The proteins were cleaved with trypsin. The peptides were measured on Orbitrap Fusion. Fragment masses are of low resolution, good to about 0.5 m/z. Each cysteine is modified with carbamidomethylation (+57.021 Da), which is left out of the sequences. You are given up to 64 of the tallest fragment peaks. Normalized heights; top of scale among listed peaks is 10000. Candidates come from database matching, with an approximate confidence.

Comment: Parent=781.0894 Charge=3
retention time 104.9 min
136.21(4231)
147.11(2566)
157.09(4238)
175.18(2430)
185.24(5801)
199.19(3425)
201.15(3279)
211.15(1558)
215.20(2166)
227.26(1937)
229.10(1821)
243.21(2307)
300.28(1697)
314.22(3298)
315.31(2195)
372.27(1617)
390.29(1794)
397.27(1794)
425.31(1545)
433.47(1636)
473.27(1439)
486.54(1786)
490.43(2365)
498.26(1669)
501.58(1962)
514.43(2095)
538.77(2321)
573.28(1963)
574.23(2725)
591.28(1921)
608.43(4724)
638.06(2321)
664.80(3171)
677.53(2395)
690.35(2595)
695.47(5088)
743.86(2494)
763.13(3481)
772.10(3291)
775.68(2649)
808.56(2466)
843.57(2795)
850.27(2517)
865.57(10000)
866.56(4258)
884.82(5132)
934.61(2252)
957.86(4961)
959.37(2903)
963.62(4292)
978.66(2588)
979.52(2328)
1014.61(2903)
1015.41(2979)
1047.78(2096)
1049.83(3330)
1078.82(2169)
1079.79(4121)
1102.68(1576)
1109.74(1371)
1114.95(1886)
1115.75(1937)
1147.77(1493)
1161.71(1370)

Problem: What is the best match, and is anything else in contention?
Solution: LAELM(+15.99)FEILSEALGLSPNHLK, 99%

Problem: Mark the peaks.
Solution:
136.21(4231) ?
147.11(2566) y1
157.09(4238) a2
175.18(2430) ?
185.24(5801) b2
199.19(3425) y3++
201.15(3279) ?
211.15(1558) ?
215.20(2166) ?
227.26(1937) ?
229.10(1821) ?
243.21(2307) y2-NH3
300.28(1697) ?
314.22(3298) b3
315.31(2195) ?
372.27(1617) ?
390.29(1794) ?
397.27(1794) y3
425.31(1545) ?
433.47(1636) y8++
473.27(1439) ?
486.54(1786) ?
490.43(2365) ?
498.26(1669) y14+++
501.58(1962) ?
514.43(2095) ?
538.77(2321) ?
573.28(1963) ?
574.23(2725) ?
591.28(1921) ?
608.43(4724) y5
638.06(2321) b11-H2O++
664.80(3171) ?
677.53(2395) ?
690.35(2595) ?
695.47(5088) y6
743.86(2494) ?
763.13(3481) ?
772.10(3291) ?
775.68(2649) ?
808.56(2466) y7
843.57(2795) ?
850.27(2517) ?
865.57(10000) y8
866.56(4258) y8 isotope
884.82(5132) y16++
934.61(2252) ?
957.86(4961) y17++
959.37(2903) ?
963.62(4292) b8
978.66(2588) y9
979.52(2328) ?
1014.61(2903) y18++
1015.41(2979) ?
1047.78(2096) ?
1049.83(3330) y10
1078.82(2169) ?
1079.79(4121) ?
1102.68(1576) ?
1109.74(1371) ?
1114.95(1886) y20++
1115.75(1937) ?
1147.77(1493) ?
1161.71(1370) y11-NH3